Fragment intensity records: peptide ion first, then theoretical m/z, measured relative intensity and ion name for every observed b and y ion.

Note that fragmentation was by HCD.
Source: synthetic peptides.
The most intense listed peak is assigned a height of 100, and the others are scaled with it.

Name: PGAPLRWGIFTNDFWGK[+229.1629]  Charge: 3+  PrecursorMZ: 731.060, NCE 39
155.081 / 25 [b2]; 226.119 / 18 [b3]; 310.192 / 1 [y3++]; 323.171 / 2 [b4];
376.276 / 22 [y1]; 418.232 / 4 [b8++]; 433.297 / 100 [y2]; 436.255 / 1 [b5];
474.774 / 4 [b9++]; 548.309 / 3 [b10++]; 592.357 / 6 [b6]; 598.832 / 1 [b11++];
619.377 / 57 [y3]; 713.367 / 6 [b13++]; 766.445 / 14 [y4]; 778.436 / 2 [b7];
835.457 / 8 [b8]; 881.472 / 5 [y5]; 948.541 / 10 [b9]; 983.530 / 4 [y14++];
995.515 / 3 [y6]; 1047.560 / 4 [y16++]; 1095.610 / 4 [b10]; 1196.657 / 1 [b11];
1425.727 / 5 [b13]

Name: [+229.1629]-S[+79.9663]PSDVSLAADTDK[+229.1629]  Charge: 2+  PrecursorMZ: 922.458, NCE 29
376.276 / 100 [y1]; 397.169 / 75 [b1]; 491.303 / 8 [y2]; 592.350 / 41 [y3];
696.280 / 28 [b4]; 707.377 / 13 [y4]; 724.378 / 4 [y12++]; 778.414 / 16 [y5];
795.349 / 12 [b5]; 849.452 / 23 [y6]; 962.536 / 8 [y7]; 1049.568 / 23 [y8];
1066.502 / 6 [b8]; 1148.636 / 28 [y9]; 1252.566 / 7 [b10]; 1447.748 / 40 [y12];
1468.641 / 10 [b12]

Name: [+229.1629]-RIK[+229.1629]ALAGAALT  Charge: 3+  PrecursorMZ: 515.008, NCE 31
120.066 / 16 [y1]; 233.150 / 7 [y2]; 556.389 / 1 [b6++]; 584.900 / 4 [b7++];
620.419 / 30 [b8++]; 655.937 / 100 [b9++]; 712.479 / 20 [b10++]

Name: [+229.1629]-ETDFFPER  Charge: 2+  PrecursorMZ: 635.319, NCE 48
175.119 / 83 [y1]; 304.162 / 2 [y2]; 359.213 / 24 [b1]; 401.214 / 19 [y3];
460.260 / 8 [b2]; 548.283 / 5 [y4]; 575.287 / 100 [b3]; 695.351 / 19 [y5];
722.356 / 13 [b4]; 869.424 / 2 [b5]; 911.426 / 1 [y7]

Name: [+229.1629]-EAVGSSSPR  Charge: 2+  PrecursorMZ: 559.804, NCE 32
175.119 / 74 [y1]; 272.172 / 22 [y2]; 359.213 / 30 [b1]; 430.250 / 22 [b2];
529.318 / 47 [b3]; 586.340 / 16 [b4]; 590.289 / 32 [y6]; 673.372 / 22 [b5];
689.358 / 17 [y7]; 760.395 / 100 [y8]; 847.436 / 88 [b7]